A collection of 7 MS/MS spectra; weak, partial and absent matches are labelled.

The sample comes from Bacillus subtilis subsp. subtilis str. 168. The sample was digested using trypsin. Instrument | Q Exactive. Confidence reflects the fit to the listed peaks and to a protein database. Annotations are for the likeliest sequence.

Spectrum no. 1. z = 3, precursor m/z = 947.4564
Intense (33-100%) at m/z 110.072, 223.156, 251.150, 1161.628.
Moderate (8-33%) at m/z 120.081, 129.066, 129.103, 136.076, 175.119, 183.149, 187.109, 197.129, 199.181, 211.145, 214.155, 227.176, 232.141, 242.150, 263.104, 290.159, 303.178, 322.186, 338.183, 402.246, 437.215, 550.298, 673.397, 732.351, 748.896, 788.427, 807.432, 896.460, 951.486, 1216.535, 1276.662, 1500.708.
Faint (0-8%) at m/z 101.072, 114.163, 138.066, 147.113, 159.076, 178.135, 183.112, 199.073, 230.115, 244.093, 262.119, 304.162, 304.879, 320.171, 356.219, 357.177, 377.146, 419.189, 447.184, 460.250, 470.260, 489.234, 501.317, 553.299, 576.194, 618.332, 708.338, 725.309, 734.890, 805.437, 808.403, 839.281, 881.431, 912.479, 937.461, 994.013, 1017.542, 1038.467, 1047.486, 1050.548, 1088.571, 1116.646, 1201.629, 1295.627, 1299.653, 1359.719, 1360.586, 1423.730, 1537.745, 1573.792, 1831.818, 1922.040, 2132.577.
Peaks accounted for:
ion	m/z
y1	175.119
y3	419.189
y9	1216.535
y11	1360.586
b2	251.150
b3	338.183
b6++	320.171
b9	896.460
b7-H2O	708.338
a2	223.156
int. LLE	356.219
imm. H	110.072
imm. F	120.081
Proposed sequence: HISPGFSGILLEDIGSPHC[+71.0371]FEIEDR with an M+1 precursor (confidence 40%); or anything else (confidence 60%)
Neutral mass: 2839.347 Da (M+1 peak)

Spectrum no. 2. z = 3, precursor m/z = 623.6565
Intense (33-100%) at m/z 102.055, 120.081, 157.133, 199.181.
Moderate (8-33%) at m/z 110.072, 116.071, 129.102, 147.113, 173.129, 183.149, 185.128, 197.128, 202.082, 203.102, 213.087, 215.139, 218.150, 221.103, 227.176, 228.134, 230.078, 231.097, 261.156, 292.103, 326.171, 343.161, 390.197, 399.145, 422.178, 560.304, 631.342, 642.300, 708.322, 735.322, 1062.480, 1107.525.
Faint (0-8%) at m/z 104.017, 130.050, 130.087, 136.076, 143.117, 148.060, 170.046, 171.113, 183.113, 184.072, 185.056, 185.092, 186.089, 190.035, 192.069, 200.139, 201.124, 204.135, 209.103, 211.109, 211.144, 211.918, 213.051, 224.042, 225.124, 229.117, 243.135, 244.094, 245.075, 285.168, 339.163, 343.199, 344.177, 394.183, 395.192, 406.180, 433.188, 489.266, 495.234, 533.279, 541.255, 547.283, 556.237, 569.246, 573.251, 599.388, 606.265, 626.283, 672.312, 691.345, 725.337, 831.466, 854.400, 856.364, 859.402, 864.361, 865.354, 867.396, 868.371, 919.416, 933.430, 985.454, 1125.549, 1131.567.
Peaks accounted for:
ion	m/z
y1	147.113
y2	204.135
y3	261.156
y4	390.197
y5	489.266
y6	560.304
y7	631.342
y9	831.466
y13	1131.567
b2	227.176
b11	1125.549
y1-H2O	129.102
y1-NH3	130.087
b11-H2O	1107.525
a2	199.181
imm. E	102.055
imm. H	110.072
Proposed sequence: LISC[+71.0371]HLGN[+0.9840]GASIAAVEGGK (confidence 85%); or anything else (confidence 15%)
From protein: Acetate kinase (ackA, P37877)
Neutral mass: 1867.948 Da

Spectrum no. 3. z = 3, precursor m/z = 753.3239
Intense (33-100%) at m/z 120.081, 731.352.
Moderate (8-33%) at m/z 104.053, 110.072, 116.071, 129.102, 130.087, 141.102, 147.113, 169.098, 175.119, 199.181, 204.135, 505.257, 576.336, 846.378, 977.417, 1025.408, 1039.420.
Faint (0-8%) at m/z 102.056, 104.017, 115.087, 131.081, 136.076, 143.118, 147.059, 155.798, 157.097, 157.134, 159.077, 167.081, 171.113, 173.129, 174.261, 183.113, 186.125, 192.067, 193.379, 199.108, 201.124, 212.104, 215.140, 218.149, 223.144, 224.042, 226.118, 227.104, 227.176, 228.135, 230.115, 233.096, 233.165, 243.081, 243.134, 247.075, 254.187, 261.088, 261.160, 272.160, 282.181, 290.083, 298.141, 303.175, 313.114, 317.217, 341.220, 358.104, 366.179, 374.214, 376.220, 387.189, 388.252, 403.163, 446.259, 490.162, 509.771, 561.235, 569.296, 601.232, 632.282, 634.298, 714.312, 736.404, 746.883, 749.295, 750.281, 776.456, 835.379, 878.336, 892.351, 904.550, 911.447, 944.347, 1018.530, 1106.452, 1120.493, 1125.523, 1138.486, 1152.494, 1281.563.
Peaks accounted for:
ion	m/z
y1	175.119
y2	303.175
y3	374.214
y4	505.257
y5	634.298
y6	731.352
y6++	366.179
y7	846.378
y8	977.417
y9	1120.493
b6	749.295
b7	878.336
b8	1025.408
b9	1138.486
b10	1281.563
b5-NH3	601.232
b9-NH3++	561.235
b10-H2O++	632.282
int. PE-CO	199.108
int. PE	227.104
int. FL-CO	233.165
int. MD	247.075
int. FL	261.160
int. MDEN	490.162
imm. E	102.056
imm. M	104.053
imm. F	120.081
Proposed sequence: KMDENMEFLE[Methyl]MDPEMAQR (confidence 45%); or KMDENME[Methyl]FLEMDPEMAQR (confidence 40%); or anything else (confidence 15%)
The doubt is over which residue is modified.
From protein: Vegetative protein 296 (sufC, P80866)
Neutral mass: 2256.950 Da

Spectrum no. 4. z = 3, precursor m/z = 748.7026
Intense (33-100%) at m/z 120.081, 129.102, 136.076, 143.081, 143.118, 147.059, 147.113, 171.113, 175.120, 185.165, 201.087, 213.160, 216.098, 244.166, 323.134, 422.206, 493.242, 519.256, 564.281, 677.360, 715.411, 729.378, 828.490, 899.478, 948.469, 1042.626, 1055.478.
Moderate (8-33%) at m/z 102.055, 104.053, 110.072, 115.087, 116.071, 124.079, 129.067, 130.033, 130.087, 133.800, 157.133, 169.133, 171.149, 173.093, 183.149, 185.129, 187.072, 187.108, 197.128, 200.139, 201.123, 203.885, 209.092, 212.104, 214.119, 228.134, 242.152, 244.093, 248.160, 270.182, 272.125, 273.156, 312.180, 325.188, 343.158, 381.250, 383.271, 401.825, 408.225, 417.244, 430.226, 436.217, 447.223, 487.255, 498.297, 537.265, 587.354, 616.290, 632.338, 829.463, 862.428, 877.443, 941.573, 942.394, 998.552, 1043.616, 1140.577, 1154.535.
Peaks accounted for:
ion	m/z
y1	147.113
y2	248.160
y3	422.206
y4	493.242
y5	564.281
y6	677.360
y8	877.443
y9	948.469
b8	942.394
b9	1055.478
b10	1154.535
y1-H2O	129.102
y1-NH3	130.087
y2-NH3++	116.071
y11-NH3++	537.265
int. AAA	214.119
int. AAE	272.125
int. AAAE	343.158
imm. E	102.055
imm. M	104.053
imm. H	110.072
Proposed sequence: STE[+14.0157]INHDMLVAAAEAIAAC[+71.0371]TK (confidence 25%); or STEINHD[+14.0157]MLVAAAEAIAAC[+71.0371]TK (confidence 10%); or anything else (confidence 65%)
The doubt is over which residue is modified.
Neutral mass: 2243.086 Da

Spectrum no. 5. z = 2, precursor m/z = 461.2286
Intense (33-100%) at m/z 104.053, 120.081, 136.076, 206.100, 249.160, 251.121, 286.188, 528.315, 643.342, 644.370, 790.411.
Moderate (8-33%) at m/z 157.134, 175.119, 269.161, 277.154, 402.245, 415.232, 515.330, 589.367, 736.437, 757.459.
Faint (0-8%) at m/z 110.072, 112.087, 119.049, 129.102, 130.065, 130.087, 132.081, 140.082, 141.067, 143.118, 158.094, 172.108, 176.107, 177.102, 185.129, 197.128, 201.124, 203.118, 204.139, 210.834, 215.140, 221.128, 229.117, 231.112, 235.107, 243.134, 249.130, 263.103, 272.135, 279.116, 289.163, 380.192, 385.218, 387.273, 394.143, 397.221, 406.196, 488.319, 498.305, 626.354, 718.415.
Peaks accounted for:
ion	m/z
y2	286.188
y3	415.232
y4	528.315
y5	643.342
y6	790.411
b2	279.116
b3	394.143
y1-NH3	172.108
y2-NH3	269.161
y3-H2O	397.221
a2	251.121
int. DI-CO	201.124
int. IE-CO	215.140
int. DI	229.117
int. FD-CO	235.107
int. IE	243.134
int. FD	263.103
imm. M	104.053
imm. F	120.081
Proposed sequence: MFDIEPR[Methyl] (confidence 40%); or MFDIE[Methyl]PR (confidence 5%); or anything else (confidence 55%)
The doubt is over which residue is modified.
Neutral mass: 920.443 Da

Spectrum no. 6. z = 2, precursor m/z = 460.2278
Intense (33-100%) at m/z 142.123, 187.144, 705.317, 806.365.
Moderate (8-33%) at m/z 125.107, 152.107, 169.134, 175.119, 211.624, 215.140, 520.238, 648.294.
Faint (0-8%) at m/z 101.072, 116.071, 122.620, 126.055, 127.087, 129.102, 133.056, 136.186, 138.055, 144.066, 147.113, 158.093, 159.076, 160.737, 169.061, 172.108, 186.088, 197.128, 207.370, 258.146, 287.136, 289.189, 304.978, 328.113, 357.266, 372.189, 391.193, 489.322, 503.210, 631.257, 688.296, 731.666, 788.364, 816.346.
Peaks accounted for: none made
Proposed sequence: no confident match
Neutral mass: 918.441 Da

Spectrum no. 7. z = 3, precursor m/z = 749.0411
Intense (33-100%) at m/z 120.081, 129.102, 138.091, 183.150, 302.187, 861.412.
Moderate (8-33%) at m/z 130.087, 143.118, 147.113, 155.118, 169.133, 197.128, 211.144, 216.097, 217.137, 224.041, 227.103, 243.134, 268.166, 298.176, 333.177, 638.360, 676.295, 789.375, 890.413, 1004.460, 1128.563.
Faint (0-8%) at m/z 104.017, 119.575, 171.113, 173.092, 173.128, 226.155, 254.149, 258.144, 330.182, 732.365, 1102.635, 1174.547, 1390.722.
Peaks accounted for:
ion	m/z
y1	147.113
y3	333.177
y6	676.295
y7	789.375
y8	890.413
y9	1004.460
y11	1174.547
b6	732.365
b7	861.412
b10	1128.563
y1-H2O	129.102
y1-NH3	130.087
y2-H2O	258.144
int. PIG	268.166
imm. F	120.081
Proposed sequence: AIRDEFEPIGLNTLNNN[Deamidated]GEK (confidence 85%); or AIRDEFEPIGLNTLN[Deamidated]NNGEK (confidence 10%); or AIRDEFEPIGLNTLNN[Deamidated]NGEK (confidence 5%)
The doubt is over which residue is modified.
Modified residues: deamidation on N17
Mass error: -0.3 ppm
From protein: Protein hit (hit, O07513)
Neutral mass: 2244.101 Da